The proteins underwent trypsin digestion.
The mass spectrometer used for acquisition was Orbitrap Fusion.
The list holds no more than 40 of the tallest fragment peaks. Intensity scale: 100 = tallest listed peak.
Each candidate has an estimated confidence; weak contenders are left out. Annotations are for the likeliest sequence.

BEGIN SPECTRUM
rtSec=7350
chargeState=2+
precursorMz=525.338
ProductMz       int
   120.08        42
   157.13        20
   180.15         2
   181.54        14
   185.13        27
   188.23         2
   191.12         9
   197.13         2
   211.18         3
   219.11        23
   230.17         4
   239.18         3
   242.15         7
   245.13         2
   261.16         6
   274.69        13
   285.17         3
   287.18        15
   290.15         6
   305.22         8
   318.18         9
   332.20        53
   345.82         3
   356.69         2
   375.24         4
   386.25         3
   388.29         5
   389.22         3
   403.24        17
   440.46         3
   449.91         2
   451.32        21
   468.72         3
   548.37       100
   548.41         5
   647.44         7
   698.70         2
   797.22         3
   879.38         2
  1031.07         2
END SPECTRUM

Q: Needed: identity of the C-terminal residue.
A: Lysine (K)

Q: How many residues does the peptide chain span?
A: 7 residues in total.

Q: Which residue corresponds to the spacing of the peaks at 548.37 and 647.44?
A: That is a gap of 99.07, so it matches valine (V) (residue mass 99.07).

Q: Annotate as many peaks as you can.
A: y1 = 451.32, y2 = 548.37, y3 = 647.44, b2 = 185.13, b3 = 332.20, b4 = 403.24, a2 = 157.13, a4 = 375.24, int FA-CO = 191.12, int VP = 197.13, int FA = 219.11, int LF = 261.16, int FAV = 318.18, imm(F) = 120.08, whole tag = 305.22

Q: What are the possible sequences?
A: ALFAVPK[TMTpro]
How sure: 95%